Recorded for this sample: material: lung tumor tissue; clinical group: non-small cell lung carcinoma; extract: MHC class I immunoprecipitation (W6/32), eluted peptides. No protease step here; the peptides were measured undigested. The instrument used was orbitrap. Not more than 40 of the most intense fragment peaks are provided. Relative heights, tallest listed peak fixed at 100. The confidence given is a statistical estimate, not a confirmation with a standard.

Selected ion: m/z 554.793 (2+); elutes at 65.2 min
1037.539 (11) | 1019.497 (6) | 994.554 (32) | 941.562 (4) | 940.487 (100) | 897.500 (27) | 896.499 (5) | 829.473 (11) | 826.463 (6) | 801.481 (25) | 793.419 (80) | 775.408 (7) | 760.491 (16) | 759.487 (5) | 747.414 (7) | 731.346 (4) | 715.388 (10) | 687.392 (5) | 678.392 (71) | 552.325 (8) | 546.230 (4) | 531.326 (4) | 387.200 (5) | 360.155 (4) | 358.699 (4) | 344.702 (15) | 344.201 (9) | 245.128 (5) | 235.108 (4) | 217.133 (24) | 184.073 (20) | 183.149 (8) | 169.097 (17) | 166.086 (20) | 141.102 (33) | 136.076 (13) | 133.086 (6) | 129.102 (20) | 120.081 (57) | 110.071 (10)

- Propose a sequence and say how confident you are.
  APFDGSRLVF (confidence 0.99)

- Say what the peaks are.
  166.09 y1+; 678.39 y6+; 793.42 y7+; 940.49 y8+; 1037.54 y9+; 169.10 b2+; 731.35 b7+; 775.41 y7-H2O+; 141.10 a2+; 217.13 PF-CO internal; 245.13 PF internal; 360.16 PFD internal; 120.08 imm(F)

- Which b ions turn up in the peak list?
  b2 and b7.

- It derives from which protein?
  Fatty acid 2-hydroxylase (FA2H, Q7L5A8), residues 263 to 272.